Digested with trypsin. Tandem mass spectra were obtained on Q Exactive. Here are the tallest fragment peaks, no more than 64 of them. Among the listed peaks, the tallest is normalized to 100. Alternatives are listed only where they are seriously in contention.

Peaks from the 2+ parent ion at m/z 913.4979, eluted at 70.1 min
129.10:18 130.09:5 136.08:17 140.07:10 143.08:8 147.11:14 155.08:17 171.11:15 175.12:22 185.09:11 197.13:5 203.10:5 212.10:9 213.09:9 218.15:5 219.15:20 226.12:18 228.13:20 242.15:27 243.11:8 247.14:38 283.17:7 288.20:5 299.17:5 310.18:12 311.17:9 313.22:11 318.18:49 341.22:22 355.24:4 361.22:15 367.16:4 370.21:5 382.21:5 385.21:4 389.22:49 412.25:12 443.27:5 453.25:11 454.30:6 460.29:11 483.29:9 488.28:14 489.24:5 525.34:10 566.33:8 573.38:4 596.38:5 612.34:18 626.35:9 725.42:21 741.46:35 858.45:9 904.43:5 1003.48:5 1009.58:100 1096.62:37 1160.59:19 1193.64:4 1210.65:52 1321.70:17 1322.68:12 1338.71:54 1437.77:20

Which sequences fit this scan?
FVAAVQNSPGNPATALLR
Match confidence: very strong, 99%

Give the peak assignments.
143.08 -> int(AA), 155.08 -> int(PG), 171.11 -> int(VA), 175.12 -> y1, 185.09 -> int(SP), 212.10 -> int(NP), 219.15 -> a2, 228.13 -> int(VQ), 242.15 -> int(VAA), 243.11 -> int(QN), 247.14 -> b2, 288.20 -> y2, 299.17 -> int(AVQ), 318.18 -> b3, 341.22 -> int(VAAV), 361.22 -> a4, 370.21 -> int(AAVQ), 389.22 -> b4, 460.29 -> a5, 488.28 -> b5, 573.38 -> y5, 741.46 -> y7, 1009.58 -> y10, 1096.62 -> y11, 1193.64 -> y12-NH3, 1210.65 -> y12, 1321.70 -> y13-NH3, 1338.71 -> y13, 1437.77 -> y14